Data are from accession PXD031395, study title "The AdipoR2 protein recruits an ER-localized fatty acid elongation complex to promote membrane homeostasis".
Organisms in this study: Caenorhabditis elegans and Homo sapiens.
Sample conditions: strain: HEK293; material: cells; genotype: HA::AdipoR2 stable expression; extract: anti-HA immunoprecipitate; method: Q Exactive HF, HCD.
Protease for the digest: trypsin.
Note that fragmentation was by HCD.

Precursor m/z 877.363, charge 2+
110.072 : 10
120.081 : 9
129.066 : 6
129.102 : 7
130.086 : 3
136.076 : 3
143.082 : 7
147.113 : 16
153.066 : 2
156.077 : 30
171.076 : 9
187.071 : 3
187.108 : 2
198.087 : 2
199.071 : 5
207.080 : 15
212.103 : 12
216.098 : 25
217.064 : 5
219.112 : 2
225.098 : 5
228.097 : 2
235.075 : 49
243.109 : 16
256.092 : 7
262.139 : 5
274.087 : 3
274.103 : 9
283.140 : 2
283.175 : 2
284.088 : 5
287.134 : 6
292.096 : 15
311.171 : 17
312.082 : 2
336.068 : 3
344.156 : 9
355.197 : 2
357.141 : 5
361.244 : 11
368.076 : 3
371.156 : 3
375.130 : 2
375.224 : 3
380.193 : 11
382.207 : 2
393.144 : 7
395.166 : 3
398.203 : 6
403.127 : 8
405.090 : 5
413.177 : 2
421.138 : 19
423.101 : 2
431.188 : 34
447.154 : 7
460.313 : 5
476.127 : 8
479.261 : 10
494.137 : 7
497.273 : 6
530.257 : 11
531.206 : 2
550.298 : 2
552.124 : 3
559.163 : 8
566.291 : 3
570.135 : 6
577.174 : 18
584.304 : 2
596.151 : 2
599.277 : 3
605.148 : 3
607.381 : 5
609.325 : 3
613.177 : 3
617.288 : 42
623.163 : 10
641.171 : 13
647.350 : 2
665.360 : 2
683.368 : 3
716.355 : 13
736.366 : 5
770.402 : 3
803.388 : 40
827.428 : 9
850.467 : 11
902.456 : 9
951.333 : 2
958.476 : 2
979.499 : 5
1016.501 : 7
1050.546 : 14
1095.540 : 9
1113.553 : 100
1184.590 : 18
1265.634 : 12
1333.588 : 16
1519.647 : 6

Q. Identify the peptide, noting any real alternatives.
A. M[+15.9949]SGEC[+45.9877]APNVSVSVSTSH
Probability correct: 0.99
Other possibilities: none

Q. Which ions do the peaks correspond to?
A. 156.08 y1; 243.11 y2; 344.16 y3; 431.19 y4; 530.26 y5; 617.29 y6; 716.36 y7; 803.39 y8; 902.46 y9; 1016.50 y10; 1113.55 y11; 1184.59 y12; 1333.59 y13; 1519.65 y15; 235.08 b2; 292.10 b3; 421.14 b4; 570.14 b5; 641.17 b6; 951.33 b9; 225.10 y2-18; 413.18 y4-18; 599.28 y6-18; 1095.54 y11-18; 171.08 b2-64; 217.06 b2-18; 228.10 b3-64; 274.09 b3-18; 357.14 b4-64; 403.13 b4-18; 552.12 b5-18; 577.17 b6-64; 623.16 b6-18; 207.08 a2; 393.14 a4; 613.18 a6; 187.07 internal GE; 187.11 internal VS; 212.10 internal PN; 256.09 internal SGE-18; 274.10 internal SGE; 283.14 internal APN; 311.17 internal PNV; 336.07 internal GEC[+45.9877]; 382.21 internal APNV; 398.20 internal PNVS; 423.10 internal SGEC[+45.9877]; 497.27 internal PNVSV; 584.30 internal PNVSVS; 110.07 imm H